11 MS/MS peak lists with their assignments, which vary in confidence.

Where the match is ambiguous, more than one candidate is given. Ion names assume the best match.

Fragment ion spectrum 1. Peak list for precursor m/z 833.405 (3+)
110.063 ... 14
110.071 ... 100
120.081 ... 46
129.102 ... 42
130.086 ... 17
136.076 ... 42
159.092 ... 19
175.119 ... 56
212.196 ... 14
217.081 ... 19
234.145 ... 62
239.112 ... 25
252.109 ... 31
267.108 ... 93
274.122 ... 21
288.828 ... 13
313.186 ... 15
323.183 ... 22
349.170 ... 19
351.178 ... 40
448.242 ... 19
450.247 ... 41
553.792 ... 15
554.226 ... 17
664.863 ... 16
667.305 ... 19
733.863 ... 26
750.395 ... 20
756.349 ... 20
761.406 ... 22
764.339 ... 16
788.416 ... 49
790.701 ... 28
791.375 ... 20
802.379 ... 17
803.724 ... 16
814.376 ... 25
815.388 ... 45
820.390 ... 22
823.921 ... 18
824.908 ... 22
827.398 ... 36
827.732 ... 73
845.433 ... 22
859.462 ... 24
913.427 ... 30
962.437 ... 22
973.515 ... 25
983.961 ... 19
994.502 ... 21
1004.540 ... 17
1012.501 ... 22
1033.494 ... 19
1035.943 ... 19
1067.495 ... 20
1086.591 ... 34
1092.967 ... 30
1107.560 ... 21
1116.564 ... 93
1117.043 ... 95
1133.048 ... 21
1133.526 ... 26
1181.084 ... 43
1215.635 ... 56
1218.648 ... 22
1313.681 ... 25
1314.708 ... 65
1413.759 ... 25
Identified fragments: nothing assigned
Peptide candidates: no peptide assigned

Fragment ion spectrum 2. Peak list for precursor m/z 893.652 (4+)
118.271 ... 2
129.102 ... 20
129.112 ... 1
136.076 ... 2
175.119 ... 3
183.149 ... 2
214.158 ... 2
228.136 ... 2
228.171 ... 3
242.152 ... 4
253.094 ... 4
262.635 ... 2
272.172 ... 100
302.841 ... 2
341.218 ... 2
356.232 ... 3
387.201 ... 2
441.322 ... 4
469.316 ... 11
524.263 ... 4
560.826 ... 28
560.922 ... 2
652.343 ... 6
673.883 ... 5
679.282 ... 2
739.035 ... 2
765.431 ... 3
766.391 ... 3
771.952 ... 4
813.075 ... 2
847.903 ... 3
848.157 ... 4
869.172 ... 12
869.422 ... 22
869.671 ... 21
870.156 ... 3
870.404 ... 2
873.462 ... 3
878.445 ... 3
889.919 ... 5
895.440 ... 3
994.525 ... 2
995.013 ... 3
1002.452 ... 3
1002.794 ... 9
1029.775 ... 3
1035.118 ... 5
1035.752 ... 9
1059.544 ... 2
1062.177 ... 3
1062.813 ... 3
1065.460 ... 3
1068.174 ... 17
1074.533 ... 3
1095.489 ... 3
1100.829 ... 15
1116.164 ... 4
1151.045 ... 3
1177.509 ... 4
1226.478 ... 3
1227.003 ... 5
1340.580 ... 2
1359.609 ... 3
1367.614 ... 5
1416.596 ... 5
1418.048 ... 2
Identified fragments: 272.172: y2+, 560.826: b10++, 869.422: p-H3PO4++++ isotope, 869.671: p-H3PO4++++ 2nd isotope, 1100.829: b28+++, 869.172: p-H3PO4++++, 469.316: b4+, 652.343: int(PVSRPD), 673.883: b12++, 1035.118: y26+++, 524.263: y4+, 242.152: int(QI), 771.952: b14++, 253.094: int(HD), 1177.509: y20-H3PO4++, 441.322: a4+, 1226.478: y20++, 1151.045: b21-H3PO4++, 356.232: b3+, 175.119: y1+, 766.391: y6+, 895.440: y7+, 228.171: b2+, 214.158: int(QI-CO), 994.525: b18++, 228.136: int(VQ), 262.635: y4++, 679.282: y11-H3PO4++, 136.076: immonium Y, 387.201: y3+
Peptide candidates:
#1 KVQIPVSRPDPEPVSDNEEDS[Phospho]YDEEIHDPR	65%
#2 KVQIPVSRPDPEPVS[Phospho]DNEEDSYDEEIHDPR	10%
#3 KVQIPVSRPDPEPVSDNEEDSY[Phospho]DEEIHDPR	10%
#4 something else	15%
Too few site-determining ions to place the modification firmly.
Species: Homo sapiens

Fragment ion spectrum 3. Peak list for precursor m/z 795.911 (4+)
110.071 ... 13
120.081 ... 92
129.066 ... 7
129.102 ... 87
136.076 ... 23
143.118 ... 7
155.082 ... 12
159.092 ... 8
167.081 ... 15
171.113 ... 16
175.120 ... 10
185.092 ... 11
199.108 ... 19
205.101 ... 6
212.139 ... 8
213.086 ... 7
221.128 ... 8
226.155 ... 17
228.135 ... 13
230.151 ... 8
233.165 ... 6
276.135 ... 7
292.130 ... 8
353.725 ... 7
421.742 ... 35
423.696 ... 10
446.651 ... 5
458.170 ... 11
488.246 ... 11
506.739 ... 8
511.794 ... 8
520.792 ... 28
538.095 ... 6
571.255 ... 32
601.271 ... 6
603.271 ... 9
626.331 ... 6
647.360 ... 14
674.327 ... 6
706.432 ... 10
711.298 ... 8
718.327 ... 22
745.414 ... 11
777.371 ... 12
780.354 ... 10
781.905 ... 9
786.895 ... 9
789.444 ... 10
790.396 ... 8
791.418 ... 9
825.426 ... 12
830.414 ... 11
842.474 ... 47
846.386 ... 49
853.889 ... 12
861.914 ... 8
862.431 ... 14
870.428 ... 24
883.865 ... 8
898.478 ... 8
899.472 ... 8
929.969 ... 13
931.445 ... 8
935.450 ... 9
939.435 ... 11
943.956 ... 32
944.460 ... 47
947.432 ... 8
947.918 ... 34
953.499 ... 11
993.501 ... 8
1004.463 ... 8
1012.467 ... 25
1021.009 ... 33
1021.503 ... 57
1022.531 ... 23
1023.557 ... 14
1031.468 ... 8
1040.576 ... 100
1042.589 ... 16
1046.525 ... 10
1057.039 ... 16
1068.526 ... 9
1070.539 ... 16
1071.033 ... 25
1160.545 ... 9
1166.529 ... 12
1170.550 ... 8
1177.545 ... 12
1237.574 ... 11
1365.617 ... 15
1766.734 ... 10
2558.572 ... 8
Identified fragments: 1040.576: y9+, 120.081: immonium F, 1021.503: b18++ isotope, 842.474: y7+, 944.460: b16++ isotope, 421.742: y7++, 1021.009: b18++, 943.956: b16++, 520.792: y9++, 1071.033: b19++ isotope, 870.428: b15++, 226.155: b2+, 1070.539: b19++, 1023.557: y9-NH3+, 647.360: y12++, 110.071: immonium H, 745.414: y6+, 175.120: y1+, 791.418: p-NH3++++, 781.905: b14-NH3++, 935.450: b16-NH3++, 861.914: b15-NH3++, 511.794: y9-H2O++
Peptide candidates:
#1 KPVTQEALMEHLTTC[Carbamidomethyl]FPGVPTPSQEILR selected as M+1	90%
PTMs: carbamidomethylation on C15
Calculated monoisotopic mass: 3178.6155 Da
Bonds covered: 8 of 27
Species: Homo sapiens
Residues the ladder does not order: K1-P2, V3-C15, P17-G18, P20-T21, S23-L27

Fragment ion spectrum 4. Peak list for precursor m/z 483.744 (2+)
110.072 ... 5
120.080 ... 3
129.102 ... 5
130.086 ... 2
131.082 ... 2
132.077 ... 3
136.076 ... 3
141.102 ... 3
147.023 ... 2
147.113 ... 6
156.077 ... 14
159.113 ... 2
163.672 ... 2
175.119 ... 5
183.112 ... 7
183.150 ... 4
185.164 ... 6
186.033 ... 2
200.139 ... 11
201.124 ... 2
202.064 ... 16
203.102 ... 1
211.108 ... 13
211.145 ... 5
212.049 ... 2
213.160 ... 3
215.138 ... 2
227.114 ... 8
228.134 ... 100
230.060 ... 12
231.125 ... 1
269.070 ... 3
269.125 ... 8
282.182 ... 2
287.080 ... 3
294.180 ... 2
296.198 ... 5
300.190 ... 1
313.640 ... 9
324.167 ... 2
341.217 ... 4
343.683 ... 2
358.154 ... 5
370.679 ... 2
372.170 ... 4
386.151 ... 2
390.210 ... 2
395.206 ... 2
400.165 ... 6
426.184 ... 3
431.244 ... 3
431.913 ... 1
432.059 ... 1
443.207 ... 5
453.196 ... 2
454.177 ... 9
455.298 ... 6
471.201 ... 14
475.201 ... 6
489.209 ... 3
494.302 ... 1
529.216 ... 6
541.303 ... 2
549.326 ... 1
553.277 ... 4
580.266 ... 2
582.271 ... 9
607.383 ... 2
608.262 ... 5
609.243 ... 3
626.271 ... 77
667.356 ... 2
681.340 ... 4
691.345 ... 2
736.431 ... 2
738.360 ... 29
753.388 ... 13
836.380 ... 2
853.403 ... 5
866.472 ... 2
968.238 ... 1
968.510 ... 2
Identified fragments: 228.134: b2+, 626.271: y6+, 156.077: y1+, 471.201: int(PGNMA), 211.108: b2-NH3+, 200.139: a2+, 313.640: y6++, 227.114: y2+, 269.125: int(PGN), 400.165: int(PGNM), 529.216: y5+, 358.154: y3+, 211.145: int(IP), 110.072: immonium H, 853.403: y8+, 183.150: int(IP-CO), 341.217: b3+, 609.243: y6-NH3+
Peptide candidates:
#1 INIPGNMAH	99%
PTMs: none
Calculated monoisotopic mass: 965.4753 Da
Bonds covered: 7 of 8
Species: Homo sapiens
Residues the ladder does not order: G5-N6

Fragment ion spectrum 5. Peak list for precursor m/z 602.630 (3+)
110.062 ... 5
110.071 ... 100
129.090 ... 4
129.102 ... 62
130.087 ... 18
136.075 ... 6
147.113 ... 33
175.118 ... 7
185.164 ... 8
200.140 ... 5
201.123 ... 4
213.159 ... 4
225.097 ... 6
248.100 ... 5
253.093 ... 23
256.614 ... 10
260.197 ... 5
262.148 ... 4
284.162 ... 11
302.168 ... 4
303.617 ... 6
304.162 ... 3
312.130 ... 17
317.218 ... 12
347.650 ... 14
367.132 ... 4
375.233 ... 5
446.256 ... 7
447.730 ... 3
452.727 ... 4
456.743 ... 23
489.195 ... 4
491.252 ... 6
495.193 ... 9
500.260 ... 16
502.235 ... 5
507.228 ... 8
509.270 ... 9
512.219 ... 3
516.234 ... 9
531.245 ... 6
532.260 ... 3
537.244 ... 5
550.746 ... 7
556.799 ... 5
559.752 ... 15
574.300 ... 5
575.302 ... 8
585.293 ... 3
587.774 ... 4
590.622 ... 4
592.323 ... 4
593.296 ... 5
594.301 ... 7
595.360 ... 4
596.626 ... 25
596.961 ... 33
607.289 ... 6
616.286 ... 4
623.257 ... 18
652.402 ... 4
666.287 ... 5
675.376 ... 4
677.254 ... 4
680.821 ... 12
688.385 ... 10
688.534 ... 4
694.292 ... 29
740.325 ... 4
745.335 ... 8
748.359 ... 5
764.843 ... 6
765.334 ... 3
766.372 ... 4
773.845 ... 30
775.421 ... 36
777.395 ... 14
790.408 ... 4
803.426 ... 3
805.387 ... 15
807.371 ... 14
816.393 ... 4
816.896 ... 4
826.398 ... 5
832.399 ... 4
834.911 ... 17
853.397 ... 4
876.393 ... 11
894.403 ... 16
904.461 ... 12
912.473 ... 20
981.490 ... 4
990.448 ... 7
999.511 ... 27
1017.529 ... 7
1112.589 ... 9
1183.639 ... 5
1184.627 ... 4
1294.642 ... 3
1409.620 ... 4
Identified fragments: 110.071: immonium H, 129.102: y1-H2O+, 775.421: y7+, 596.961: p-NH3+++, 147.113: y1+, 773.845: b14++, 694.292: b6+, 999.511: y9+, 596.626: p-H2O+++, 253.093: b2+, 456.743: y8++, 912.473: y8+, 130.087: y1-NH3+, 623.257: b5+, 834.911: y15++, 312.130: b5++, 500.260: y9++, 894.403: b8+, 559.752: b10++, 347.650: b6++, 807.371: b7+, 777.395: y14++, 680.821: b12++, 317.218: y3+, 876.393: b8-H2O+, 688.385: y6+, 1112.589: y10+, 495.193: b4+, 516.234: b9++, 575.302: y5+, 745.335: b13++, 507.228: b9-H2O++, 446.256: y4+, 550.746: b10-H2O++, 225.097: a2+, 303.617: b5-NH3++, 607.289: b11-H2O++, 764.843: b14-H2O++, 491.252: y9-H2O++, 248.100: b4++, 556.799: y10++, 826.398: y15-NH3++, 260.197: y2+, 1183.639: y11+, 367.132: b3+, 616.286: b11++, 592.323: y11++, 981.490: y9-H2O+, 201.123: int(LS), 677.254: b6-NH3+, 765.334: b14-NH3++, 447.730: y8-H2O++, 1294.642: y12-NH3+
Peptide candidates:
#1 HN[Deamidated]NQQALSHSIEEGLK	99%
PTMs: deamidation on N2
Calculated monoisotopic mass: 1804.8704 Da
Bonds covered: 15 of 15
Species: Homo sapiens
Residues the ladder does not order: none

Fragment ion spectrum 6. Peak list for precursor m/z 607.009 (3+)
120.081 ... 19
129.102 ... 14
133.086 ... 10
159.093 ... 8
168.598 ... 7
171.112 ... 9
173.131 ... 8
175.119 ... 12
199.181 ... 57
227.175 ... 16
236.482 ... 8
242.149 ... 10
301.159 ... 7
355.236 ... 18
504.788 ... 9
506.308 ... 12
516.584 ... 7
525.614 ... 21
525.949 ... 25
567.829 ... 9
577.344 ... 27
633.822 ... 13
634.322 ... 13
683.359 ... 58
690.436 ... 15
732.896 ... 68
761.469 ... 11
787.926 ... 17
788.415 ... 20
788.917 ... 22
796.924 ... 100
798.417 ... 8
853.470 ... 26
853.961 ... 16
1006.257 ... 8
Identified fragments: 796.924: y14++, 732.896: y13++, 683.359: y12++, 199.181: a2+, 577.344: y5+, 853.470: y15++, 788.917: y14-NH3++ isotope, 788.415: y14-NH3++, 120.081: immonium F, 355.236: b3+, 787.926: y14-H2O++, 227.175: b2+, 690.436: y6+, 634.322: y11++ isotope, 633.822: y11++, 506.308: y4+, 175.119: y1+, 761.469: y7+, 242.149: int(LQ)
Peptide candidates:
#1 LLQVVEEPQALAAFLR with a sodium ion in place of a proton (+21.982 Da) (unlocalised)	90%
Species: Homo sapiens

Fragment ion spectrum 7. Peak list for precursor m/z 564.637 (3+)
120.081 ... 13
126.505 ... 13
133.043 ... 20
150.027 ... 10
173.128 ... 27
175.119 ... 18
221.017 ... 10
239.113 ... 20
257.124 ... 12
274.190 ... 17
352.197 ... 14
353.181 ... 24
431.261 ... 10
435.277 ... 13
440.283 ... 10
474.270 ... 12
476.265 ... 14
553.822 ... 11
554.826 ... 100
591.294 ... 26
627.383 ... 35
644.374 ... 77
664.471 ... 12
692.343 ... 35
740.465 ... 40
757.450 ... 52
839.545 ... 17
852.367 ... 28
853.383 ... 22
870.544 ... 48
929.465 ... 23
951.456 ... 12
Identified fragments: 740.465: b7+, 692.343: y6+, 627.383: b6+, 852.367: y7+, 591.294: y5+, 133.043: immonium C(cam), 175.119: y1+, 839.545: b8+, 476.265: y4+, 951.456: y8+
Peptide candidates:
#1 KLQSGILVC[Carbamidomethyl]TDVMAR selected as M+1	99%
PTMs: carbamidomethylation on C9
Calculated monoisotopic mass: 1689.8906 Da
Bonds covered: 7 of 14
Species: Homo sapiens
Residues the ladder does not order: K1-I6, V12-A14

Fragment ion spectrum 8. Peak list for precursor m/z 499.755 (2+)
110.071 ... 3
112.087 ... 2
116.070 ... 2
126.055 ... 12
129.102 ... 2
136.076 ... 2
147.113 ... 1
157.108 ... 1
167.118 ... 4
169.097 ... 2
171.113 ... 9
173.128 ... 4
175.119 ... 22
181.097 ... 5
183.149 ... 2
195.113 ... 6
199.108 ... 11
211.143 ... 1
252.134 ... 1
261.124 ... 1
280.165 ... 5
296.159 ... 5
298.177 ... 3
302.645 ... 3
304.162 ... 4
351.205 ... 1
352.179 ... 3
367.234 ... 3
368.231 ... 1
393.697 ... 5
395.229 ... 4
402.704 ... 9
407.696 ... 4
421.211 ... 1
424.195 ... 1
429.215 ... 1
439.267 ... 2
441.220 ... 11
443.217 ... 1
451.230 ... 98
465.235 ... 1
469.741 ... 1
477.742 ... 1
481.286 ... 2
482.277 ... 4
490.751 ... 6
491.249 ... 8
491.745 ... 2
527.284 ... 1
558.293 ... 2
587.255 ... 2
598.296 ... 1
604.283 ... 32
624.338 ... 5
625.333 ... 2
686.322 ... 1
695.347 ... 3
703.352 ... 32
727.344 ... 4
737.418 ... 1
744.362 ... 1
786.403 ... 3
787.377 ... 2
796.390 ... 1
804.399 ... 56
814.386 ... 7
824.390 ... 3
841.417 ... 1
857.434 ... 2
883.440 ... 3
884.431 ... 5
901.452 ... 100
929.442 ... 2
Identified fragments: 901.452: y7+, 451.230: y7++, 804.399: y6+, 703.352: y5+, 604.283: y4+, 175.119: y1+, 441.220: y3+, 199.108: int(PT), 402.704: y6++, 171.113: int(PT-CO), 491.249: p-H2O++ isotope, 490.751: p-H2O++, 195.113: b2+, 884.431: y7-NH3+, 280.165: int(PTV-H2O), 296.159: b3+, 181.097: int(PT-H2O), 393.697: y6-H2O++, 304.162: y2+, 167.118: a2+, 727.344: int(PTVYHE), 395.229: b4+, 110.071: immonium H, 883.440: y7-H2O+, 824.390: b7+, 352.179: y5++, 298.177: int(PTV), 302.645: y4++, 367.234: a4+, 695.347: b6+, 787.377: y6-NH3+, 558.293: b5+, 587.255: y4-NH3+, 136.076: immonium Y, 112.087: immonium R-NH3, 424.195: y3-NH3+, 686.322: y5-NH3+, 157.108: y1-H2O+, 598.296: int(PTVYH)
Peptide candidates:
#1 PPTVYHER	99%
PTMs: none
Calculated monoisotopic mass: 997.4981 Da
Bonds covered: 7 of 7
Species: Homo sapiens
Residues the ladder does not order: none

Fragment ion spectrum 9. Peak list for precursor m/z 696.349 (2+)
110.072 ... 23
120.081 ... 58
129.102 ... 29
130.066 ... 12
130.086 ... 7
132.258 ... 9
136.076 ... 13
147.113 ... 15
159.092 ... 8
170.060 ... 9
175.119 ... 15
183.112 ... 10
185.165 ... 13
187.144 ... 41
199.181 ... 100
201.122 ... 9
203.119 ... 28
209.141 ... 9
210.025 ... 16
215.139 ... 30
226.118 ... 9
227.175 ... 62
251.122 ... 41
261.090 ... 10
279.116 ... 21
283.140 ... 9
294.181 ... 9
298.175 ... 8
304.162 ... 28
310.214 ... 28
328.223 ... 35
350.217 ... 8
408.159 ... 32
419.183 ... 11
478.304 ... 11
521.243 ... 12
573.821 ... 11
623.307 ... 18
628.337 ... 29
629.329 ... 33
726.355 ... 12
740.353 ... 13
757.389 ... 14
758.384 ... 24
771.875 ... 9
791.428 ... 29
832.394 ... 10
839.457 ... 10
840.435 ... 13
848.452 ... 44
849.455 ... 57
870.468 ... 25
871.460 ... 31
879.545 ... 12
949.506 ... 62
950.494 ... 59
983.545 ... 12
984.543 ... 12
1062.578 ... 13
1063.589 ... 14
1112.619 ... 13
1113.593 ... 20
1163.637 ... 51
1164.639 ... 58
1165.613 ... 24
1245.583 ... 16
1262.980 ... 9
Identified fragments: 120.081: immonium F, 251.122: a2+, 629.329: y5+, 408.159: b3+, 871.460: y7+, 304.162: y2+, 279.116: b2+, 1113.593: y9+, 175.119: y1+, 740.353: y6-H2O+, 984.543: y8+, 521.243: b4+, 419.183: y3+
Peptide candidates:
#1 FMELLEPLN[Deamidated]ER	95%
PTMs: deamidation on N9
Calculated monoisotopic mass: 1390.6803 Da
Bonds covered: 7 of 10
Species: Homo sapiens
Residues the ladder does not order: F1-M2, L5-E6, P7-L8

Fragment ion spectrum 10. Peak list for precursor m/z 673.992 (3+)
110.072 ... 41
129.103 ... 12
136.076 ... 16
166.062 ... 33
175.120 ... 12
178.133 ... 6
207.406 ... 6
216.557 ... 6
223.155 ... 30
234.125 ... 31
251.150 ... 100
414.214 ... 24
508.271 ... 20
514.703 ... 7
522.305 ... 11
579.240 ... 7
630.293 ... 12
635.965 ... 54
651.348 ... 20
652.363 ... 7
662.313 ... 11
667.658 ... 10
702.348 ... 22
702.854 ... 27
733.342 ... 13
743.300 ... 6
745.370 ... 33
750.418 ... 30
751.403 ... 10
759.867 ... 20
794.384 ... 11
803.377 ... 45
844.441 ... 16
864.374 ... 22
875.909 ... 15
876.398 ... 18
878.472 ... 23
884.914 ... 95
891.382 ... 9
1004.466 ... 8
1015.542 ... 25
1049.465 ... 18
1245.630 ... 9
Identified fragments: 251.150: b2+, 884.914: y15++, 635.965: y16+++, 803.377: y14++, 110.072: immonium H, 750.418: y6+, 223.155: a2+, 702.854: y12++ isotope, 1015.542: y8+, 414.214: b3+, 878.472: y7+, 702.348: y12++, 759.867: y13++, 651.348: y5+, 508.271: y8++, 876.398: y15-NH3++, 136.076: immonium Y, 875.909: y15-H2O++, 175.120: y1+, 522.305: y4+, 794.384: y14-H2O++, 667.658: p-H2O+++, 1245.630: y10+
Peptide candidates:
#1 LHYSN[Deamidated]GTTEHQVESFIR selected as M+1	90%
PTMs: deamidation on N5
Calculated monoisotopic mass: 2017.9494 Da
Bonds covered: 12 of 16
Species: Homo sapiens
Residues the ladder does not order: G6-T7, T8-E9, S14-I16

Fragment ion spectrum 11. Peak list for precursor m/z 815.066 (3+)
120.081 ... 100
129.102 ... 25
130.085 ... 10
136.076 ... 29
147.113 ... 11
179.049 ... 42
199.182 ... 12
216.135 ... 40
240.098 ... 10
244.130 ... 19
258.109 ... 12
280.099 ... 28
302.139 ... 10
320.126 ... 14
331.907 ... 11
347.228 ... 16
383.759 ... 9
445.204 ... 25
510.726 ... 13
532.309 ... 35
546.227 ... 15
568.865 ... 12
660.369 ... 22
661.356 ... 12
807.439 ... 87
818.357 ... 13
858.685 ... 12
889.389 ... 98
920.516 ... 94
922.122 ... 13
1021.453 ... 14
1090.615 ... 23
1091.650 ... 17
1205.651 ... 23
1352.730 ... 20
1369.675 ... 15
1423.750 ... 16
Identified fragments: 120.081: immonium F, 889.389: b8+, 920.516: y8+, 807.439: y7+, 216.135: a2+, 532.309: y5+, 129.102: y1-H2O+, 1090.615: y10+, 1205.651: y11+, 660.369: y6+, 1352.730: y12+, 244.130: b2+, 347.228: y3+, 1423.750: y13+, 320.126: int(FDG), 818.357: b7+, 147.113: y1+, 130.085: y1-NH3+
Peptide candidates:
#1 [Carbamidomethyl]-SVDETTQAMAFDGIIFQGQSLK	35%
#2 SVDE[Carbamidomethyl]TTQAMAFDGIIFQGQSLK	20%
#3 something else	45%
Too few site-determining ions to place the modification firmly.

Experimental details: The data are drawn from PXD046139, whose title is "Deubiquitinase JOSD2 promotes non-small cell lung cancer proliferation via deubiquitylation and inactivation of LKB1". Sample from Homo sapiens. The sample: material: cell lysate affinity pull-down. The peptides come from proteins digested with trypsin. Acquisition: HCD on Q Exactive Plus.